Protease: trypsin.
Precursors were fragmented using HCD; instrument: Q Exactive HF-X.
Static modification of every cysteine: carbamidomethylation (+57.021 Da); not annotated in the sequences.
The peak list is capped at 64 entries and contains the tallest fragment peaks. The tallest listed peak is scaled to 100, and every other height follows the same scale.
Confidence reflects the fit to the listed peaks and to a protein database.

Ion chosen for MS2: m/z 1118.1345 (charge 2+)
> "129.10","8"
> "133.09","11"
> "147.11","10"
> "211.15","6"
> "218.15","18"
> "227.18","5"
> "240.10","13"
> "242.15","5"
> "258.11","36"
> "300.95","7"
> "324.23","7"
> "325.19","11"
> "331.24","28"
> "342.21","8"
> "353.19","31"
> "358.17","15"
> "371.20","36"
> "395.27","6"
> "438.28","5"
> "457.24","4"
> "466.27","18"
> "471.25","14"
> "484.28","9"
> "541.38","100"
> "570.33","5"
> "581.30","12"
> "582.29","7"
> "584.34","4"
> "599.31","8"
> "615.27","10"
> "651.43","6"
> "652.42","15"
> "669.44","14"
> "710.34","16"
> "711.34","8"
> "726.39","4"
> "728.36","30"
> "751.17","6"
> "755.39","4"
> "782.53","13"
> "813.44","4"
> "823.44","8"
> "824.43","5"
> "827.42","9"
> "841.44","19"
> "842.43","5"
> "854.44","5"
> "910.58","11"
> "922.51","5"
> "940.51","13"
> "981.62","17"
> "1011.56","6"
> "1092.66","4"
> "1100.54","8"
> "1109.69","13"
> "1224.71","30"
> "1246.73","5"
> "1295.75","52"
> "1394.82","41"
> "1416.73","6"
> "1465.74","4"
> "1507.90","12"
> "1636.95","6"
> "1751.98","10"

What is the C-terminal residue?
Lysine, K.

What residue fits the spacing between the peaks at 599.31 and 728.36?
Spacing 129.05 -> glutamate (E), residue mass 129.04.

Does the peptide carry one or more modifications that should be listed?
No.

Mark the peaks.
| m/z | ion |
|---|---|
| 147.11 | y1 +K |
| 218.15 | y2 +A |
| 331.24 | y3 +L |
| 541.38 | y5 +PI |
| 669.44 | y6 +Q |
| 782.53 | y7 +L |
| 910.58 | y8 +Q |
| 981.62 | y9 +A |
| 1109.69 | y10 +Q |
| 1224.71 | y11 +D |
| 1295.75 | y12 +A |
| 1394.82 | y13 +V |
| 1507.90 | y14 +I |
| 1636.95 | y15 +E |
| 1751.98 | y16 +D |
| 258.11 | b2 +EQ |
| 371.20 | b3 +I |
| 484.28 | b4 +I |
| 599.31 | b5 +D |
| 728.36 | b6 +E |
| 841.44 | b7 +I |
| 940.51 | b8 +V |
| 1011.56 | b9 +A |
| 129.10 | y1-H2O |
| 1092.66 | y10-NH3 |
| 240.10 | b2-H2O |
| 353.19 | b3-H2O |
| 466.27 | b4-H2O |
| 581.30 | b5-H2O |
| 710.34 | b6-H2O |
| 823.44 | b7-H2O |
| 922.51 | b8-H2O |
| 813.44 | a7 |
| 211.15 | internal PI |
| 227.18 | internal II |
| 242.15 | internal QI |
| 324.23 | internal PIL |
| 342.21 | internal IID |
| 358.17 | internal IDE |
| 395.27 | internal PILA |
| 457.24 | internal DEIV |
| 471.25 | internal IIDE |

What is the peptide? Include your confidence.
EQIIDEIVADQAQLQPILAK
Confidence: 99%
Competing matches: none

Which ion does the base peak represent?
m/z 541.38, ion y5, the last 5 residues (PILAK), charge 1+.

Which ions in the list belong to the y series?
y1, y2, y3, y5, y6, y7, y8, y9, y10, y11, y12, y13, y14, y15 and y16.

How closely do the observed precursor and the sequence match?
Calculated m/z: 1118.1152; error: +17.3 ppm.